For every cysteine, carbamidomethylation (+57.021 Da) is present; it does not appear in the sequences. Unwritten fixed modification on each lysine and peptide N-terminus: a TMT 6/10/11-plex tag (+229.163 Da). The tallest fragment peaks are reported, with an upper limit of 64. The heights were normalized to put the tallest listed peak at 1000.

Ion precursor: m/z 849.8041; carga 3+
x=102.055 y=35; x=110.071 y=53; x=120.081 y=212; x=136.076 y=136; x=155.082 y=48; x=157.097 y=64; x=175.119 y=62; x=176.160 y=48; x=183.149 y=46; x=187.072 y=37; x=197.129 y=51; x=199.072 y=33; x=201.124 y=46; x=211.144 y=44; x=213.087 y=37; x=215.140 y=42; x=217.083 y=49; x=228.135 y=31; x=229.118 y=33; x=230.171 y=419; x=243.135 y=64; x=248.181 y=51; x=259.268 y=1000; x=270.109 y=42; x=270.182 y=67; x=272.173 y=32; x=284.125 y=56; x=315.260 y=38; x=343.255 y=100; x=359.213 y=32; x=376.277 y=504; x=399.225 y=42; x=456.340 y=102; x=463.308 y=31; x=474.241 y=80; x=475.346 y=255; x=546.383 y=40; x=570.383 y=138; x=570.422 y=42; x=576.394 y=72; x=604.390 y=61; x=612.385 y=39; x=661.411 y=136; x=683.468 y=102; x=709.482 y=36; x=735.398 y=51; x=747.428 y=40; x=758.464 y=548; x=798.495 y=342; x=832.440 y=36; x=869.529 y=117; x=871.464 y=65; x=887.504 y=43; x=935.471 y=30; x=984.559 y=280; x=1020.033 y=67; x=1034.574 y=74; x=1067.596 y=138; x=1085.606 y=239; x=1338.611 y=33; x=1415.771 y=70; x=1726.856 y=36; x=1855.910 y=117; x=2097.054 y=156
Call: LLNIDADTLTDVFEPGEVK (99%)
Modifications: only the fixed ones | Formula: C109[13C]8H189N23[15N]2O37 | Error: +0.8 ppm | Cleavages seen: 15 of 18 | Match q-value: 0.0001 | Residues whose order the peaks leave open: L9-V12
Peak assignments: 758.464 -> y5 | 376.277 -> y1 | 230.171 -> intact tag | 798.495 -> b5 | 984.559 -> b7 | 475.346 -> y2 | 1085.606 -> b8 | 120.081 -> imm(F) | 1067.596 -> b8-H2O | 570.383 -> b3 | 661.411 -> y4 | 869.529 -> b6 | 683.468 -> b4 | 456.340 -> b2 | 343.255 -> b1 | 1034.574 -> y7 | 604.390 -> y3 | 284.125 -> int. EPG | 197.129 -> int. TL-H2O | 217.083 -> int. DT | 155.082 -> int. PG | 201.124 -> int. ID-CO | 887.504 -> y6 | 215.140 -> int. TL | 315.260 -> a1 | 187.072 -> int. DA | 102.055 -> imm(E) | 229.118 -> int. ID | 199.072 -> int. DT-H2O | 228.135 -> int. LN

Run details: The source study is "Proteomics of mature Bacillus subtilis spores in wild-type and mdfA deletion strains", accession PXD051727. The material is from Bacillus subtilis PY79. Recorded for this sample: strain: PY79; material: mature spores; extract: high pH reversed-phase peptide fraction; fraction: 3. Protein digestion was performed with trypsin. MS/MS acquired on Orbitrap Fusion.